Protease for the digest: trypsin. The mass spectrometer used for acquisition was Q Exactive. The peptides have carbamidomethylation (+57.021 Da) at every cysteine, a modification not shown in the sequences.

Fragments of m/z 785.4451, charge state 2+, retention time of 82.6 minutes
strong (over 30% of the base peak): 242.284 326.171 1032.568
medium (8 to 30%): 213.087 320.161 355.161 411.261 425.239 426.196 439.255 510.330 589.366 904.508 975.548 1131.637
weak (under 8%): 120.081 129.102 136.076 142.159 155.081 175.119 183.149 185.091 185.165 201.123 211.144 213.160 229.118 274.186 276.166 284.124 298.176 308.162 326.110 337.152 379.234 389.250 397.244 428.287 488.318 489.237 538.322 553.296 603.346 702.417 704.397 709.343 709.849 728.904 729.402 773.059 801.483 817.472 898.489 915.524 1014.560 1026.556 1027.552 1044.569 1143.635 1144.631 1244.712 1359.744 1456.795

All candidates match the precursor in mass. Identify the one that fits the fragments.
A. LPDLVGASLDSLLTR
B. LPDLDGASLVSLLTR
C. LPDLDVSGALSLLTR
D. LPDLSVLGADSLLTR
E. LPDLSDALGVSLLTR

Best fit: A
Number of matched b and y ions: 18 for A, 12 for B, 12 for C, 14 for D and 13 for E.

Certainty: secure
Fragment assignments: 175.119: y1; 183.149: a2; 185.091: internal-PD-CO; 185.165: internal-LV-CO; 201.123: internal-SL; 211.144: b2; 213.087: internal-PD; 213.160: internal-LV; 229.118: internal-DL; 276.166: y2; 298.176: a3; 308.162: b3-H2O; 326.171: b3; 389.250: y3; 411.261: a4; 425.239: internal-PDLV; 439.255: b4; 510.330: a5; 538.322: b5; 553.296: internal-PDLVGA; 589.366: y5; 704.397: y6; 728.904: y14++; 729.402: y14++ iso1; 817.472: y7; 904.508: y8; 975.548: y9; 1014.560: y10-H2O; 1032.568: y10; 1131.637: y11; 1244.712: y12; 1359.744: y13; 1456.795: y14